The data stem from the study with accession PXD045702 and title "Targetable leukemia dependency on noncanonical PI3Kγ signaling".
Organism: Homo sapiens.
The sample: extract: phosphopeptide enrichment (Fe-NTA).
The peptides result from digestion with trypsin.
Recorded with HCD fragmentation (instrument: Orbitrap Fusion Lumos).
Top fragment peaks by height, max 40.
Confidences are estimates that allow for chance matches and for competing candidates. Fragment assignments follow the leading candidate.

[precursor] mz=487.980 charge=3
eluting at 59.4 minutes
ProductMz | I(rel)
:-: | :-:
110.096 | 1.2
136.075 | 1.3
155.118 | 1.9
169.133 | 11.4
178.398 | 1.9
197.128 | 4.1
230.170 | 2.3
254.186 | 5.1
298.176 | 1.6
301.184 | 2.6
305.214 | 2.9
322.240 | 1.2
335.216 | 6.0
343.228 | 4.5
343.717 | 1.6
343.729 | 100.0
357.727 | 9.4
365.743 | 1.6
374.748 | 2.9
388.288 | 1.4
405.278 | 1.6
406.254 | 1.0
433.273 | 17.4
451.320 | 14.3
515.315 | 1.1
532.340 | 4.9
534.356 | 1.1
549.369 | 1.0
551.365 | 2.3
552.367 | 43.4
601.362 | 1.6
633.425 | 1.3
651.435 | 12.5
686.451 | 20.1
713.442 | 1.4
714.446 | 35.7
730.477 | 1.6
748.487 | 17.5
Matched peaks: 451.32 is y1 +K[+304.2071], 552.37 is y2 +T, 651.44 is y3 +V, 748.49 is y4 +P, 374.75 is y4++, 433.27 is b1 +[+304.2071]-Q, 532.34 is b2 +V, 601.36 is b3 +S[-18.0106], 714.45 is b4 +L, 534.36 is y2-H2O, 633.43 is y3-H2O, 730.48 is y4-H2O, 365.74 is y4-H2O++, 515.32 is b2-NH3, 405.28 is a1, 686.45 is a4, 169.13 is int. PV-CO, 197.13 is int. PV, 298.18 is int. PVT, 305.21 is cleaved tag
Candidates, best first:
- [+304.2071]-QVS[-18.0106]LPVTK[+304.2071] - 0.90
Elemental formula: C55[13C]14H118N12[15N]4O17
Matched intensity: 58%
Protein match: Disabled homolog 2 (DAB2, P98082)
Residues: 721-728
Organism: Homo sapiens
Precursor neutral mass: 1460.918 Da
Order not shown by the fragments: none